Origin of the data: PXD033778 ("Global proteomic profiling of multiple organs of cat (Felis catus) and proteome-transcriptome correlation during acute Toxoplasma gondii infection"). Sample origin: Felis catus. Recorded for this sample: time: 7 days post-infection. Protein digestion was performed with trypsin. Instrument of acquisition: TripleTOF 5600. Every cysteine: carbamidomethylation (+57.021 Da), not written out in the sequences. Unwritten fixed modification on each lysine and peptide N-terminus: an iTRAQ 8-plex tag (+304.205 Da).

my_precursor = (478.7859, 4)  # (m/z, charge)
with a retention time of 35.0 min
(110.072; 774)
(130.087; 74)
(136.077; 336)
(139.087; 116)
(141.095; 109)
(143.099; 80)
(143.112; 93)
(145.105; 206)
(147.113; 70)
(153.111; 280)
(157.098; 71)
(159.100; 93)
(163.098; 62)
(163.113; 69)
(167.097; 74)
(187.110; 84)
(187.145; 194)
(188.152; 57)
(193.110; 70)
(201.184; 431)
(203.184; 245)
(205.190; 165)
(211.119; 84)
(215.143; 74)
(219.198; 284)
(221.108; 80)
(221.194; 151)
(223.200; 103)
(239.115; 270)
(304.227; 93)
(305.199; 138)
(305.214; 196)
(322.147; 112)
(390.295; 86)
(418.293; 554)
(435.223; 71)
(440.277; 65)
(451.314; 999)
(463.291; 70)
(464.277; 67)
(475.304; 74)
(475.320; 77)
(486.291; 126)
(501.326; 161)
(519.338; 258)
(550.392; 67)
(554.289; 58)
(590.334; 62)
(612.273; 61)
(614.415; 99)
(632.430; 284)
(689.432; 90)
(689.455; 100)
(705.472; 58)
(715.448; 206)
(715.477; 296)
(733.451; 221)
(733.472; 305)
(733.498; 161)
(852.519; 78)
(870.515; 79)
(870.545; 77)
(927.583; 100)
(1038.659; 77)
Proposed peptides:
* ITLTHTLYDVK (confidence 99%)
Molecular formula: C74[13C]14H146N20[15N]2O24 | Calculated monoisotopic mass: 1911.1291 Da | Precursor error: -7.6 ppm | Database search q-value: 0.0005 | Source protein: Kinesin family member 13B (KIF13B, A0ABI7YWQ4) | Protein positions: 282-292 | Organism: Felis catus | Observed mass: 1911.114 Da | Residues whose order the peaks leave open: L7-D9
Fragment assignments: y1 451.31 | y2 550.39 | y7++ 590.33 | b1 418.29 | b2 519.34 | b3 632.43 | b4 733.47 | b5 870.55 | b6++ 486.29 | b2-H2O 501.33 | b3-H2O 614.42 | b4-H2O 715.48 | b5-H2O 852.52 | a1 390.30 | imm. H 110.07 | imm. Y 136.08